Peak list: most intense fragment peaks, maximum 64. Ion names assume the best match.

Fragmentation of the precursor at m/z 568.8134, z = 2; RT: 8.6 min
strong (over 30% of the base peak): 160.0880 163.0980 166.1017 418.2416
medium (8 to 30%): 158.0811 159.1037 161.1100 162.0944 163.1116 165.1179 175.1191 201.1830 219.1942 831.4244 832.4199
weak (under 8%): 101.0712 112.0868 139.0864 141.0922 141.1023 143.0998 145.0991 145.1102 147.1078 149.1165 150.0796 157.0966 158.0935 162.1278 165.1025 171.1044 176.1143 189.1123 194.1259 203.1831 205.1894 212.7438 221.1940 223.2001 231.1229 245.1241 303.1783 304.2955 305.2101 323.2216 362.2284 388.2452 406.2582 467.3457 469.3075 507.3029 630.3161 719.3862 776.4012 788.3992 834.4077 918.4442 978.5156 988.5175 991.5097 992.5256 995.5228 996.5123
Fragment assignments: y1 +R at 175.1191, y4 +GVS at 418.2416, y6 +PD at 630.3161, b1 +(+304.21)-T at 406.2582, b2 +T at 507.3029, b4 +PD at 719.3862, b5 +G at 776.4012, y1-NH3 at 158.0935, y2-NH3 at 245.1241, imm. R-NH3 at 112.0868, tag ion at 305.2101
Putative IDs:
- (+304.21)-TTPDGVSR (probable)
Modifications: an iTRAQ 8-plex tag on the N-terminus
Theoretical neutral mass: 1135.6140 Da
Mass error: -1.5 ppm

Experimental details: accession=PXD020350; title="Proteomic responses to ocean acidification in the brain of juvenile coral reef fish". Biological source: Acanthochromis polyacanthus. Sample details: material: whole brain; time: juvenile, 5 weeks old; extract: protein, tryptic peptides, SCX fractionated; mixed channels: control and elevated CO2 (short-term, long-term, inter-generational) for sensitive and tolerant parental phenotypes. The proteins were cleaved with trypsin. The instrument in this experiment was Q Exactive HF.